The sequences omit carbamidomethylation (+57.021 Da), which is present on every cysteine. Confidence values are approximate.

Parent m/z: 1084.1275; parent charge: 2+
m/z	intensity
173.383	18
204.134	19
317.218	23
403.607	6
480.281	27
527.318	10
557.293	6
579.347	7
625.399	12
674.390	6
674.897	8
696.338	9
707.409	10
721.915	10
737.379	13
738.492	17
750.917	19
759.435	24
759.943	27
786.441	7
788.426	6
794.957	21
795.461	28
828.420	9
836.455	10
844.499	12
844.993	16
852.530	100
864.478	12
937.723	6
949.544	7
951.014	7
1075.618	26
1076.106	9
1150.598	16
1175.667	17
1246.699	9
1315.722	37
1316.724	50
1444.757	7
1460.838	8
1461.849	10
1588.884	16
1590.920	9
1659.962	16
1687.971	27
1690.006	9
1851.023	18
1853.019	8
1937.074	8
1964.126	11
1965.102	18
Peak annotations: y2+ (204.134) | y3+ (317.218) | y4+ (480.281) | y5+ (579.347) | y7+ (707.409) | y13+ (1315.722) | y18++ (949.544) | b5+ (625.399) | b6+ (738.492) | b7+ (852.530) | b10+ (1175.667) | b11+ (1246.699) | b12++ (674.390) | b13+ (1460.838) | b14++ (759.435) | b15+ (1588.884) | b15++ (794.957) | b16+ (1687.971) | b16++ (844.499) | b17+ (1851.023) | b18+ (1964.126) | b13-H2O++ (721.915) | b14-NH3++ (750.917) | b15-NH3++ (786.441) | p-NH3++ (1075.618) | b12++ isotope (674.897) | b14++ isotope (759.943) | b15++ isotope (795.461) | b16++ isotope (844.993) | y13+ isotope (1316.724) | b13+ isotope (1461.849)
Peptide matches:
1. RIELILNPPEATLGAVYLGK - 0.99
Modified residues: none | Calculated mass: 2166.2412 Da | Share of listed intensity explained: 75% | Cleavages seen: 13 of 19 | Protein match: Polyribonucleotide nucleotidyltransferase (pnp, A0A0D8FYI0) | Protein's organism: Ferrimicrobium acidiphilum | Order taken from the database: R1-I2, E3-I5, P8-E10, G19-K20

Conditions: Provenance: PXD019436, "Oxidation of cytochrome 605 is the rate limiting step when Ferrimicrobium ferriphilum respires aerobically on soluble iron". Taxon: Ferrimicrobium acidiphilum DSM 19497. Digestion was done with trypsin. Acquisition: HCD on Orbitrap Fusion.